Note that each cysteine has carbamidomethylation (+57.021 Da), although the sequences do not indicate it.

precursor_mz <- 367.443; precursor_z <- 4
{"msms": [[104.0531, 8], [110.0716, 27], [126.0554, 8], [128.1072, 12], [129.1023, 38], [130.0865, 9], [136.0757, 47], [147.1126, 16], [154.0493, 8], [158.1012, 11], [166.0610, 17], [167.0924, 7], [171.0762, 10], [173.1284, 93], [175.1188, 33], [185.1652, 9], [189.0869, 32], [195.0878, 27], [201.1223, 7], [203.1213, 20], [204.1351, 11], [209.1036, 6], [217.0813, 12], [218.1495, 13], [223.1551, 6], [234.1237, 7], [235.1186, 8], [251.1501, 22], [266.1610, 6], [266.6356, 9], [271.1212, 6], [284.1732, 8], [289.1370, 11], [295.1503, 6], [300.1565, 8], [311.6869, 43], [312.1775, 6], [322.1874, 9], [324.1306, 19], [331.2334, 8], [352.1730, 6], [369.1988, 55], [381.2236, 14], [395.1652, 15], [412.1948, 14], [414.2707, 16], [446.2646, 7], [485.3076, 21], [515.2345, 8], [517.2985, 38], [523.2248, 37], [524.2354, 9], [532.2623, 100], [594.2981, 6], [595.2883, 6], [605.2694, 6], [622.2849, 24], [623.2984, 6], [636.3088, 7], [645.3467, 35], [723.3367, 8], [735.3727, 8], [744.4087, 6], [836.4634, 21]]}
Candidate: SIGHEAQVLYGHR
Conf.: 0.99
Molecular formula: C64H99N21O19
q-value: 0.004
Source protein: ParB-like protein (HCBAA847_1390, A0AAI8MN72)
Position in protein: 166-178
Precursor neutral mass: 1465.743 Da
Termini: one end was not made by the enzyme
Residues whose order the peaks leave open: S1-I2, G3-A6
Interpreted peaks: 110.0716 is imm(H), 136.0757 is imm(Y), 167.0924 is internal-GH-CO, 173.1284 is a2, 175.1188 is y1, 195.0878 is internal-GH, 201.1223 is b2, 266.6356 is y4^2, 289.1370 is b6-H2O^2, 295.1503 is y2-NH3, 312.1775 is y2, 324.1306 is internal-GHE, 352.1730 is y3-NH3, 369.1988 is y3, 395.1652 is internal-GHEA, 515.2345 is y4-NH3, 532.2623 is y4, 595.2883 is b6, 645.3467 is y5, 723.3367 is b7, 744.4087 is y6

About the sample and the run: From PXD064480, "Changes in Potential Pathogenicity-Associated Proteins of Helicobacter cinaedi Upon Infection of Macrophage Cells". Organism: Helicobacter cinaedi CCUG 18818 = ATCC BAA-847. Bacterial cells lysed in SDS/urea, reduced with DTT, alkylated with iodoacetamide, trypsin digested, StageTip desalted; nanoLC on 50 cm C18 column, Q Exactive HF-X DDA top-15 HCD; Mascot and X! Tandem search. Experimental condition: strain: ATCC BAA-847. Proteins were digested with trypsin.